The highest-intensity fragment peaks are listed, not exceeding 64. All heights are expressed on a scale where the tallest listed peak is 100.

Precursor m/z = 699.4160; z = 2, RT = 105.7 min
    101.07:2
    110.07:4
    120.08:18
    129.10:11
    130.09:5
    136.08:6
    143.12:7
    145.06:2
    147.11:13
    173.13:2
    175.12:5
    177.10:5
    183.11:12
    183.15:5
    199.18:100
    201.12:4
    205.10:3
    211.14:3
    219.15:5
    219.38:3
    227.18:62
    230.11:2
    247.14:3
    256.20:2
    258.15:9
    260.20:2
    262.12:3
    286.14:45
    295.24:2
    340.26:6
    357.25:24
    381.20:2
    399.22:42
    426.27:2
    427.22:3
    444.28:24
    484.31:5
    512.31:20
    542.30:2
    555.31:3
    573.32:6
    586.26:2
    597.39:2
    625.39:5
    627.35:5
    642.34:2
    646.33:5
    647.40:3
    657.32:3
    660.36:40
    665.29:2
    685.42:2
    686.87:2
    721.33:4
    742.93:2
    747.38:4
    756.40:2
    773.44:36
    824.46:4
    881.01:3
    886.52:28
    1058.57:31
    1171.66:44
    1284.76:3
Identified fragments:
a2	199.18
b2	227.18
int. LD(cam)	286.14
y10	1171.66
int. ILD(cam)	399.22
y6	660.36
y7	773.44
y9	1058.57
y8	886.52
y4	444.28
y3	357.25
b4	512.31
y1	147.11
int. IS-H2O	183.11
y1-H2O	129.10
int. LD(cam)-CO	258.15
b3	340.26
y5	573.32
b5	625.39
a4	484.31
y1-NH3	130.09
int. PI-CO	183.15
int. IS	201.12
int. ESPI	427.22
int. PI	211.14
y5-H2O	555.31
int. IS-CO	173.13
a5	597.39
y2	260.20
y4-H2O	426.27
y6-H2O	642.34
Peptide call: IILD(cam)LISESPIK (very likely)
Modified residues: carbamidomethylation on D4
Molecular formula: C64H112N14O20
Calculated monoisotopic mass: 1396.8177 Da
Mass error: -0.2 ppm
Intensity explained: 83%
Bond coverage: 10 of 11
Protein: Heterogeneous nuclear ribonucleoprotein K (HNRNPK, P61978)
Position in protein: 208-219
Species: Homo sapiens
Precursor neutral mass: 1396.817 Da

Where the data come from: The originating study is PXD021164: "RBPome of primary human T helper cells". The sample is from Homo sapiens. Sample details: material: CD4+ T helper cells (TH0 culture); treatment: UV crosslinking; extract: oligo-dT RNA interactome capture eluate, RNase treated. Peptides were produced with trypsin as the protease. Acquisition: HCD on Q Exactive HF.